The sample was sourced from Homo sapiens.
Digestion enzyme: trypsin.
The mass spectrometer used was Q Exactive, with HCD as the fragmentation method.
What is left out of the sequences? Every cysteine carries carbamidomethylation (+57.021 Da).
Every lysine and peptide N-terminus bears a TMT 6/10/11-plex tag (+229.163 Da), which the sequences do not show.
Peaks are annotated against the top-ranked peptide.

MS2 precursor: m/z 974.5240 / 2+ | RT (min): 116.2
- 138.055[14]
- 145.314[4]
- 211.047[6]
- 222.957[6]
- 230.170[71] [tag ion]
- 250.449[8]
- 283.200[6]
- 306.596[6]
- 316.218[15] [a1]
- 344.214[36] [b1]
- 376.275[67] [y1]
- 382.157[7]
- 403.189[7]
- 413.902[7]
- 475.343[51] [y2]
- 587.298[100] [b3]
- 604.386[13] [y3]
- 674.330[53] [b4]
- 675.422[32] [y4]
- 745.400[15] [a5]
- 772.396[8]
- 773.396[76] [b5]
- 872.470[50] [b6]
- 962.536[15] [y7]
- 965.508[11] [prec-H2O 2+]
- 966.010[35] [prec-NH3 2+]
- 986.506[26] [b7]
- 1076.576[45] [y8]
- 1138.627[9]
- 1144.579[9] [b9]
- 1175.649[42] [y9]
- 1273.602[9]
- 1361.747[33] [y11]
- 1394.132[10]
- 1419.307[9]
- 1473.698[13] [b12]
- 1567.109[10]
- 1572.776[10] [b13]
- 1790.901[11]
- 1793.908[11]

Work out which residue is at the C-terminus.
The residue is lysine (K).

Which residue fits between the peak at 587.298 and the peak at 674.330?
The spacing of 87.032 matches serine (S), whose residue mass is 87.032.

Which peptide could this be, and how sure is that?
NQDSVVNGTEAEVK (near certain)

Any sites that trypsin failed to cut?
No missed sites.

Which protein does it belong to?
Striatin (STRN, O43815), residues 201 to 214.

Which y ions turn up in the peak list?
y1, y2, y3, y4, y7, y8, y9 and y11.

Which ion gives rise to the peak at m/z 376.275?
The identity of the m/z 376.275 peak is y1: the last residue (K), charge 1+.